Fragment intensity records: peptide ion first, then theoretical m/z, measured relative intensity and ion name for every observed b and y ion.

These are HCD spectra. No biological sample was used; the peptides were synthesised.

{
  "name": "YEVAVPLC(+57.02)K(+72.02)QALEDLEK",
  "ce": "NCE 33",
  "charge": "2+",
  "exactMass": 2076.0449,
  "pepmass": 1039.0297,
  "ions": [[147.113, 5, "y1+"], [276.155, 4, "y2+"], [293.113, 100, "b2+"], [389.239, 4, "y3+"], [392.182, 63, "b3+"], [463.219, 36, "b4+"], [504.266, 7, "y4+"], [562.287, 2, "b5+"], [633.309, 9, "y5+"], [746.393, 11, "y6+"], [787.400, 6, "b13++"], [817.430, 18, "y7+"], [945.489, 8, "y8+"], [1145.605, 9, "y9+"], [1573.793, 42, "b13+"]]
}

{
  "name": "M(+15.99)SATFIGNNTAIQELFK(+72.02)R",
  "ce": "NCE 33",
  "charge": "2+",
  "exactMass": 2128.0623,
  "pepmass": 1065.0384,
  "ions": [[175.119, 55, "y1+"], [375.235, 50, "y2+"], [522.303, 68, "y3+"], [635.388, 56, "y4+"], [764.430, 47, "y5+"], [892.489, 100, "y6+"], [952.419, 7, "b9+"], [1005.573, 72, "y7+"], [1076.610, 74, "y8+"], [1177.658, 75, "y9+"]]
}

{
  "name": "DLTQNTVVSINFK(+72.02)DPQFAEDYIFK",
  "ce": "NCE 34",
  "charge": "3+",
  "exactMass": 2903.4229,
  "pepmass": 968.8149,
  "ions": [[147.113, 29, "y1+"], [229.118, 35, "b2+"], [294.181, 53, "y2+"], [330.166, 13, "b3+"], [407.265, 14, "y3+"], [570.329, 22, "y4+"], [572.267, 7, "b5+"], [629.311, 18, "y10++"], [673.315, 16, "b6+"], [685.356, 19, "y5+"], [772.384, 14, "b7+"], [814.398, 16, "y6+"], [871.452, 11, "b8+"], [885.435, 35, "y7+"], [1032.504, 48, "y8+"], [1160.562, 8, "y9+"], [1257.615, 100, "y10+"], [1372.642, 31, "y11+"], [1572.758, 17, "y12+"]]
}

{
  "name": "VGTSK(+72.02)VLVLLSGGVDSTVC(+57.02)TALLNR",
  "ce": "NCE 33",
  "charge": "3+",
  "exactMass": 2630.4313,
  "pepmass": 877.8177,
  "ions": [[157.097, 10, "b2+"], [175.119, 47, "y1+"], [258.145, 7, "b3+"], [273.150, 15, "b5++"], [289.162, 61, "y2+"], [379.226, 4, "b7++"], [402.246, 70, "y3+"], [428.761, 12, "b8++"], [485.303, 15, "b9++"], [515.330, 70, "y4+"], [541.845, 15, "b10++"], [545.293, 42, "b5+"], [567.800, 9, "y10++"], [586.367, 68, "y5+"], [644.361, 54, "b6+"], [687.415, 91, "y6+"], [757.445, 72, "b7+"], [856.514, 100, "b8+"], [969.598, 88, "b9+"], [1082.682, 30, "b10+"], [1169.714, 8, "b11+"], [1172.146, 23, "b23++"], [1283.757, 13, "b13+"], [1405.710, 17, "y13+"], [1462.732, 14, "y14+"]]
}

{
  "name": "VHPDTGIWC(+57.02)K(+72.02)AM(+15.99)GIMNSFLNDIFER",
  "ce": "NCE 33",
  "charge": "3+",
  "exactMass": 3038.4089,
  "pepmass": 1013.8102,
  "ions": [[175.119, 72, "y1+"], [226.119, 16, "y3++"], [237.135, 13, "b2+"], [304.162, 32, "y2+"], [451.230, 72, "y3+"], [564.314, 100, "y4+"], [679.341, 35, "y5+"], [793.384, 100, "y6+"], [1541.688, 9, "b13+"]]
}

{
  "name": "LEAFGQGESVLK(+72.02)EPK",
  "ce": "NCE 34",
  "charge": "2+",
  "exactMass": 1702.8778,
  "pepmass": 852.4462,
  "ions": [[147.113, 42, "y1+"], [243.134, 51, "b2+"], [244.166, 100, "y2+"], [314.171, 25, "b3+"], [373.208, 43, "y3+"], [573.324, 15, "y4+"], [686.408, 14, "y5+"], [1058.573, 24, "y9+"], [1243.653, 24, "y11+"]]
}

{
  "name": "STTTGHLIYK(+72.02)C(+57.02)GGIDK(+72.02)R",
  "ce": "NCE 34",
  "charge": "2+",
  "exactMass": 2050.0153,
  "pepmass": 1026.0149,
  "ions": [[175.119, 23, "y1+"], [375.235, 100, "y2+"], [585.263, 29, "b6+"], [698.347, 41, "b7+"], [717.389, 15, "y6+"], [811.431, 17, "b8+"], [830.927, 7, "y13++"]]
}